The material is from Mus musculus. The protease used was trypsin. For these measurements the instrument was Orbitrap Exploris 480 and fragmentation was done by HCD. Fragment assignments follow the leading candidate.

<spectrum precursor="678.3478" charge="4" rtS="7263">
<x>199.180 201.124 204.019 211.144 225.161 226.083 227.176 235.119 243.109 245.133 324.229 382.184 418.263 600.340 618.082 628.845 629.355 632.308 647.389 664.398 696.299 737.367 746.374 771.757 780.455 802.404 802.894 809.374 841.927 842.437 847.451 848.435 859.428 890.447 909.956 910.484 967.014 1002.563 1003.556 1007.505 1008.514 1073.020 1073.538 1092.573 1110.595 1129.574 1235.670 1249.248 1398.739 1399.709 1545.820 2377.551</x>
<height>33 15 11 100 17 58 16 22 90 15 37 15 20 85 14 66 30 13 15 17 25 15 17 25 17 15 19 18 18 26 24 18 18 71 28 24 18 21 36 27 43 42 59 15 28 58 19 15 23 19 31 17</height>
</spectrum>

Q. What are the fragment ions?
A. 418.26 is y4 | 664.40 is y6 +FV | 1235.67 is y11 | 1398.74 is y12 +Y | 1545.82 is y13 +F | 841.93 is y14++ +H | 890.45 is y15++ +P | 1007.51 is y17++ +SF | 1073.02 is y18++ +M | 1129.57 is y19++ +I | 243.11 is b3 +NGA | 802.40 is b14++ | 201.12 is y4-NH3++ | 226.08 is b3-NH3 | 324.23 is internal PII

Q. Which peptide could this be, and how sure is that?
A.
1. NGAPIIMSFPHFYQADEKFVSAIK: 0.99